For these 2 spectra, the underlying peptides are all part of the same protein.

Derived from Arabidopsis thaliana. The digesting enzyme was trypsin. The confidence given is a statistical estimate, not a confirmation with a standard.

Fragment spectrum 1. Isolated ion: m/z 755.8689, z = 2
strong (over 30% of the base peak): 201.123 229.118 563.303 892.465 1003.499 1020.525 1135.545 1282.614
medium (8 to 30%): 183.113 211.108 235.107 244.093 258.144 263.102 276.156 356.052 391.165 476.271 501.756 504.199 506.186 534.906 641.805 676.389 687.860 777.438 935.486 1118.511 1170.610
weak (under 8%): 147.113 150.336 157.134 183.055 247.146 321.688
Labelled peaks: 147.113 [y1], 201.123 [a2], 211.108 [b2-H2O], 229.118 [b2], 235.107 [FD-CO internal], 244.093 [DQ internal], 247.146 [VF internal], 258.144 [y2-H2O], 263.102 [FD internal], 276.156 [y2], 476.271 [y4], 501.756 [y9-H2O(2+)], 506.186 [FDQD internal], 563.303 [y5], 641.805 [y11(2+)], 676.389 [y6], 777.438 [y7], 892.465 [y8], 1003.499 [y9-NH3], 1020.525 [y9], 1118.511 [y10-NH3], 1135.545 [y10], 1282.614 [y11]
Proposed peptides:
1. EVFDQDTISSLEK (99%)

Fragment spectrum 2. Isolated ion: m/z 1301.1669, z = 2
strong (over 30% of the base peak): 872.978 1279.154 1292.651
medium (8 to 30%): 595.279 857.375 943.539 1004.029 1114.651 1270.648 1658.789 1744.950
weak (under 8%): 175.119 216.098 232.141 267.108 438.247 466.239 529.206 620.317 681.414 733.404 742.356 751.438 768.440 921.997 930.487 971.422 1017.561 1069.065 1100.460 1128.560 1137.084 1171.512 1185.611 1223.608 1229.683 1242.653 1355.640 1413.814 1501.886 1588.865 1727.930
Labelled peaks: 175.119 [y1], 216.098 [b2], 232.141 [y2], 267.108 [HE internal], 438.247 [a4], 466.239 [b4], 529.206 [HEFD internal], 595.279 [b5], 620.317 [y6], 733.404 [y7], 742.356 [b6], 751.438 [y14(2+)], 857.375 [b7], 872.978 [y16(2+)], 930.487 [y17(2+)], 943.539 [y9], 971.422 [b8], 1004.029 [y18(2+)], 1100.460 [b9], 1128.560 [y20-NH3(2+)], 1137.084 [y20(2+)], 1171.512 [b10], 1185.611 [b21(2+)], 1229.683 [y11-NH3], 1292.651 [p-NH3(2+)], 1355.640 [b12], 1413.814 [y13-NH3], 1501.886 [y14], 1658.789 [b14], 1727.930 [y16-NH3], 1744.950 [y16]
Proposed peptides:
1. TNLHEFDNEALAFRPILGSMLGR (99%)

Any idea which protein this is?
SUPPRESSOR-OF-WHITE-APRICOT/SURP RNA-binding domain containing protein 1 (SWAP1, O49570).

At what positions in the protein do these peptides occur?
TNLHEFDNEALAFRPILGSMLGR (342-364), EVFDQDTISSLEK (390-402).

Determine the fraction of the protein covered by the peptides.
Coverage by residue: 36 of 650 (6%).